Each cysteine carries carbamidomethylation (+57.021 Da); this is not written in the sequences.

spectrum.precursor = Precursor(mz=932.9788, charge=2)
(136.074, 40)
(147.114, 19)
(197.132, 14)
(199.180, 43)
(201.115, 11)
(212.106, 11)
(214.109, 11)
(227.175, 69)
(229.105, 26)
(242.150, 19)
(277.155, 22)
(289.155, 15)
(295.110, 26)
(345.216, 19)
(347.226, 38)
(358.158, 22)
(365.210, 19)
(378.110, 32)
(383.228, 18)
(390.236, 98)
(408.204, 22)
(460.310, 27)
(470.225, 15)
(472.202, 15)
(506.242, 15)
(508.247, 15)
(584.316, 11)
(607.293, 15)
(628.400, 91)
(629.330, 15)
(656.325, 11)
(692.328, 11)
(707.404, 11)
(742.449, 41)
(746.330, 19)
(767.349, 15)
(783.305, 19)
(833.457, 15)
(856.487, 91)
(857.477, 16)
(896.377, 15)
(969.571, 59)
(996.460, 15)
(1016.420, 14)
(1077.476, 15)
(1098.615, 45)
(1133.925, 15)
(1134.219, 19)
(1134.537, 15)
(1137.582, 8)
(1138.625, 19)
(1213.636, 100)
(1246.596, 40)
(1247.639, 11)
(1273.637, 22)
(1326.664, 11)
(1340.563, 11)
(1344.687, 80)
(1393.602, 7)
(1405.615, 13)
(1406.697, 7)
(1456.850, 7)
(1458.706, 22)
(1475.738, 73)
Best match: ILYMMDEINNPALTVK, confident
Mods: none | Elemental formula: C83H137N19O25S2 | Theoretical neutral mass: 1863.9474 Da | Order not fixed by the main ion series: P11-A12, T14-V15
What each peak is: 136.074 = Y immonium; 147.114 = y1; 199.180 = a2; 227.175 = b2; 277.155 = int LY; 295.110 = int YM; 347.226 = y3; 358.158 = int DEI; 383.228 = int PALT; 390.236 = b3; 460.310 = y4; 472.202 = int DEIN; 628.400 = y6; 742.449 = y7; 767.349 = b6; 856.487 = y8; 896.377 = b7; 969.571 = y9; 1098.615 = y10; 1213.636 = y11; 1326.664 = y12-H2O; 1344.687 = y12; 1458.706 = y13-NH3; 1475.738 = y13

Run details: The sample originates from Sus scrofa domesticus. Conditions of this sample: material: spermatozoa. The enzyme used for digestion was trypsin. What were the spectra measured on? TripleTOF 5600.